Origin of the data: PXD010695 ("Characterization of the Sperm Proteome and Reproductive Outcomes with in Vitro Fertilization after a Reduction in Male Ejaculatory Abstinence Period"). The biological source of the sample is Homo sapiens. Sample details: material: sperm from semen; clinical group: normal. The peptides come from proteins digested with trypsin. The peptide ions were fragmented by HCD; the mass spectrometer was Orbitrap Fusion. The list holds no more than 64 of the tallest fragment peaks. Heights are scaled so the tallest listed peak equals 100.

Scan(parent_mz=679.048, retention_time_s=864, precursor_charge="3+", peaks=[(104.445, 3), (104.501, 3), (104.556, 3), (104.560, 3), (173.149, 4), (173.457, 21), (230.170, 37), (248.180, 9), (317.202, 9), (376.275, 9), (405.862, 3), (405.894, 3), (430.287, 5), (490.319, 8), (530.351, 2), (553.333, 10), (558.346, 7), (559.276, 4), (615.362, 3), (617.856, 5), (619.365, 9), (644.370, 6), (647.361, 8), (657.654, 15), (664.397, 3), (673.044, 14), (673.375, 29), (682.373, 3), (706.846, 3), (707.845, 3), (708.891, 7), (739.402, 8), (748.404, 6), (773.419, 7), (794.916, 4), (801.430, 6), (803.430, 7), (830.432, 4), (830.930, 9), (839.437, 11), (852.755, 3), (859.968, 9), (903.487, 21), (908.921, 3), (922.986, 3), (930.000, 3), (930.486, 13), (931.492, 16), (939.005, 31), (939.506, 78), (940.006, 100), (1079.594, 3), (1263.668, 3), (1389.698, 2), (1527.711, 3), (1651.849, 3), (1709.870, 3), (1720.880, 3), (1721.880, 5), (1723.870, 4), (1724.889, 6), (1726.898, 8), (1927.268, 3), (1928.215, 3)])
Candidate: [+229.1629]-SLQNEEK[+229.1629]EENK[+229.1629]
Probability: 0.99
Alternatives: none in contention
Modified residues: a TMT 6/10/11-plex tag on the N-terminus, a TMT 6/10/11-plex tag on K7 and a TMT 6/10/11-plex tag on K11; Calculated mass: 2034.1202 Da; Matched intensity: 35%; Bond coverage: 10 of 10; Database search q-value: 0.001; Protein match: Sperm surface protein Sp17 (SPA17, Q15506); Protein positions: 141-151; Species: Homo sapiens; Order not fixed by the main ion series: none
Fragment ions:
  230.170 whole tag
  673.375 precursor-NH3+++
  673.044 precursor-H2O+++
  930.486 b6
  553.333 y5++
  859.968 y10++
  317.202 b1
  376.275 y1
  619.365 y3
  739.402 y8++
  490.319 y2
  803.430 y9++
  708.891 b8++
  558.346 b3
  773.419 b9++
  801.430 b5
  748.404 y4
  644.370 b7++
  617.856 y6++
  430.287 b2
  830.432 b10++
  794.916 y9-NH3++
  682.373 y7++
  530.351 a3